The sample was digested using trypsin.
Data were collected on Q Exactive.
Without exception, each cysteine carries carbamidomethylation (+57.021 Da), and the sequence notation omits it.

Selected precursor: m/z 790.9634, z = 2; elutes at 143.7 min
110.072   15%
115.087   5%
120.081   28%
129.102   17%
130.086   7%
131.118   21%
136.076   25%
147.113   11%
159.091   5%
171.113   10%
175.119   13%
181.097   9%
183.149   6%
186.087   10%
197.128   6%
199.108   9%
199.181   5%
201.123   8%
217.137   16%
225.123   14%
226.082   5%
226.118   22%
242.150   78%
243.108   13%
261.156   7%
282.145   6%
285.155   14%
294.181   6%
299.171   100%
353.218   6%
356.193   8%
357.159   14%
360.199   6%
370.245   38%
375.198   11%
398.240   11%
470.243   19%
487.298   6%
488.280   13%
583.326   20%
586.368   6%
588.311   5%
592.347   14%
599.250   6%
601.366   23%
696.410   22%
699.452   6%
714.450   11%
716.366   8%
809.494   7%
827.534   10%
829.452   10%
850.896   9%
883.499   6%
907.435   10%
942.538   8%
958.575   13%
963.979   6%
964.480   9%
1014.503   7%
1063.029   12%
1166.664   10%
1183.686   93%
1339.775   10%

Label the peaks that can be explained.
147.113 y(1)+, 261.156 y(3)+, 375.198 y(4)+, 488.280 y(5)+, 601.366 y(6)+, 714.450 y(7)+, 827.534 y(8)+, 958.575 y(9)+, 1183.686 y(11)+, 592.347 y(11)++, 1339.775 y(13)+, 242.150 b(2)+, 299.171 b(3)+, 398.240 b(4)+, 129.102 y(1)-H2O+, 130.086 y(1)-NH3+, 1166.664 y(11)-NH3+, 225.123 b(2)-NH3+, 282.145 b(3)-NH3+, 370.245 a(4)+, 186.087 internal-QG, 197.128 internal-VP, 226.118 internal-PQ, 285.155 internal-QGV, 357.159 internal-PQM, 470.243 internal-PQML, 583.326 internal-PQMLI, 696.410 internal-PQMLIL

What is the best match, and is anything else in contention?
LQGVPQMLILLNGGK (near certain, 99%)